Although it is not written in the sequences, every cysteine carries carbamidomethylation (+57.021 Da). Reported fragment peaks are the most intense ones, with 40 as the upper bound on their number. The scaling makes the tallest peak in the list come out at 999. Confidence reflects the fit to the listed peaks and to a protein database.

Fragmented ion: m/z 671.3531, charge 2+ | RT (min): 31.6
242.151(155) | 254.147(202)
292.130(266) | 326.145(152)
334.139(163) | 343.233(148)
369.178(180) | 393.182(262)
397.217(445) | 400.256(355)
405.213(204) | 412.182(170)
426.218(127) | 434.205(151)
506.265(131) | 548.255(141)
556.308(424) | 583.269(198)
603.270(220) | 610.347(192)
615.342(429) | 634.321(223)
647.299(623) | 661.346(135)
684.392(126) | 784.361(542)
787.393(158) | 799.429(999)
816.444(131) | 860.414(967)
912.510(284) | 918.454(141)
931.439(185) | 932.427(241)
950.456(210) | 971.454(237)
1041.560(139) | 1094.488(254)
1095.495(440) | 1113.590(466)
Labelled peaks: y3 +PVK at 343.233, y4 +G at 400.256, y8 at 799.429, y9 +L at 912.510, y11 +SN at 1113.590, b4-H2O at 412.182, b6-NH3 at 583.269, int(VGP) at 254.147
Call: EVSNLGDQVGPVK
P(correct): 90%
Mods: none | Calculated monoisotopic mass: 1340.6936 Da | Precursor error: -1.5 ppm | Matched intensity: 25% | Backbone bonds with an ion: 5 of 12 | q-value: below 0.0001 | Precursor neutral mass: 1340.692 Da | Order not fixed by the main ion series: E1-V2, S3-N4, G6-V9, P11-K13
Probably mixed in: TSYQPEGAIDMK (2+), giving y3 at 393.182, y4 at 506.265, y6 at 634.321, y8 at 860.414

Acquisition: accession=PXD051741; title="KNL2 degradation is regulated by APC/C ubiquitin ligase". The sample derives from Arabidopsis thaliana. Sample conditions: extract: IgG bead affinity purification, in-gel tryptic digest. The digestion used trypsin. These spectra were measured on maXis.